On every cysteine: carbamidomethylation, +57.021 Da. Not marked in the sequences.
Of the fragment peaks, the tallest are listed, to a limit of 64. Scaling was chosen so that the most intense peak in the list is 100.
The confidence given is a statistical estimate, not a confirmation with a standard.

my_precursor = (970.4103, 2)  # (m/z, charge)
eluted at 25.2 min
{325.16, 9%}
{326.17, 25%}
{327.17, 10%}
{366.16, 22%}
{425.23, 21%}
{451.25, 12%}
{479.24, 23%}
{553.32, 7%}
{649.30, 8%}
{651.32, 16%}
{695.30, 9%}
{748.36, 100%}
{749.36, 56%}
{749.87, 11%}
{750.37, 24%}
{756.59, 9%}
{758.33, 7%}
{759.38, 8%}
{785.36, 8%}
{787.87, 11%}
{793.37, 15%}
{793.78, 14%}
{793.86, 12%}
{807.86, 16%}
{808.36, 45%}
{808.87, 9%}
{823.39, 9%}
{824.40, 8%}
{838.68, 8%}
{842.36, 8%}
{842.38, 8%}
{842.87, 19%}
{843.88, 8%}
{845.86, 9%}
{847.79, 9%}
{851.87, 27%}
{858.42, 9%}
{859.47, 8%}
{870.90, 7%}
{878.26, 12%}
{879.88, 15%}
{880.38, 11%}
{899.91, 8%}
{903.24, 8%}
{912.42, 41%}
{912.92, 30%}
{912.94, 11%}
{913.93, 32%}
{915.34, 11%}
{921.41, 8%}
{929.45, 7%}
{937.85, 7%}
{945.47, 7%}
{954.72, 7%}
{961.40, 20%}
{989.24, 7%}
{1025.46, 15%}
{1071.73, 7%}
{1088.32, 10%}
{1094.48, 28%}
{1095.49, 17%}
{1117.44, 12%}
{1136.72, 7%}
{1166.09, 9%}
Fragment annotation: 326.17 y3 +SGY | 425.23 y4 +V | 651.32 y6 +PE | 748.36 y7 +P | 915.34 y8 +S[Phospho] | 1117.44 y10 +TT | 787.87 y14 2+ | 366.16 b3 +SYD | 479.24 b4 +I | 695.30 b6 +SE | 823.39 b7 +K | 1025.46 b9 +TT | 1094.48 b10-H3PO4 | 451.25 a4 | 961.40 parent-H2O 2+ | 749.36 y7 isotope | 1095.49 b10-H3PO4 isotope
Best candidate: SYDISEKTTS[Phospho]PPEVSGY (98%)
Modified residues: phosphorylation on S10
Theoretical neutral mass: 1938.8136 Da
Error: -3.9 ppm
Bond coverage: 9 of 16
From protein: Microtubule-associated protein 1B (MAP1B, P46821)
Taxon: Homo sapiens
Residues the ladder does not order: S1-D3, S5-E6, P12-E13, S15-Y17

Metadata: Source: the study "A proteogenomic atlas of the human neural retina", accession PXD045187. Sample species: Homo sapiens. Sample conditions: material: neural retina; clinical group: healthy (no visual impairment). Cleavage enzyme: chymotrypsin. The measurements were made on timsTOF Pro 2. Expect fragment mass errors of up to 0.5 m/z.